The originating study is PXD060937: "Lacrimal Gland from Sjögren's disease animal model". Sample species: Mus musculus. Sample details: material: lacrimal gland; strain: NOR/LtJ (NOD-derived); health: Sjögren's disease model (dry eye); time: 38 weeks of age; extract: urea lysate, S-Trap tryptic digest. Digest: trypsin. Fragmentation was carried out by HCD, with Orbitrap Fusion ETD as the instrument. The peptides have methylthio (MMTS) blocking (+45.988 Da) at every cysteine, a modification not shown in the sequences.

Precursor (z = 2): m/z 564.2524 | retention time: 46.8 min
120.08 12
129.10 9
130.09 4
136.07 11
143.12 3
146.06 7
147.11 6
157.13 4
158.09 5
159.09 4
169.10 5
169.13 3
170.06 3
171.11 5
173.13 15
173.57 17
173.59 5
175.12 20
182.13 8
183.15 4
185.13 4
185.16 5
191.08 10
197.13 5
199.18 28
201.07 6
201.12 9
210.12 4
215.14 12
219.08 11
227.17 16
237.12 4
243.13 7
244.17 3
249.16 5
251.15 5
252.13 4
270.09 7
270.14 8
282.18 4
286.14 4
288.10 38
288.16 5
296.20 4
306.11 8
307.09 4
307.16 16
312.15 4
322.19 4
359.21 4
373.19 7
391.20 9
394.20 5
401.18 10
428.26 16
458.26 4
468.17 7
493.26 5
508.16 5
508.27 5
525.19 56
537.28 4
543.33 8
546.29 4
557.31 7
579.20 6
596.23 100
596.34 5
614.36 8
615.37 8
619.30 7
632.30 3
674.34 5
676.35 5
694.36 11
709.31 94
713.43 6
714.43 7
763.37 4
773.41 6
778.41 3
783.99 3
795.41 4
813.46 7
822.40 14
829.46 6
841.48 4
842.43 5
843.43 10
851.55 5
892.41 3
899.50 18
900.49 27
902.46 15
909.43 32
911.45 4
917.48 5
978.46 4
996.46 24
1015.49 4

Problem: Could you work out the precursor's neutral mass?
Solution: (m/z − 1.00728) × 2 = 1126.490 Da.

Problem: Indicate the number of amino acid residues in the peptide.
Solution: Its length is 11 residues.

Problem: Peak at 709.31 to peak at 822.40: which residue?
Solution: It works out to 113.09, which fits leucine or isoleucine (L/I) (residue mass 113.08).

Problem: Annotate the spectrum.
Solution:
int LA-CO	157.13
y1-NH3	158.09
int SI-CO	173.13
y1	175.12
int LA	185.13
a2	191.08
int IL-CO	199.18
b2-H2O	201.07
int SI	201.12
b2	219.08
int IL	227.17
int SSI-H2O	270.14
b3-H2O	288.10
int SSI	288.16
b3	306.11
y2-NH3	307.09
b4-H2O	401.18
y4	468.17
y5-NH3	508.16
y5	525.19
y6-NH3	579.20
y6	596.23
y7	709.31
y8	822.40
y9-NH3	892.41
y9	909.43
y10	996.46

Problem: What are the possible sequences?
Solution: MSSILAGGSCR - 0.99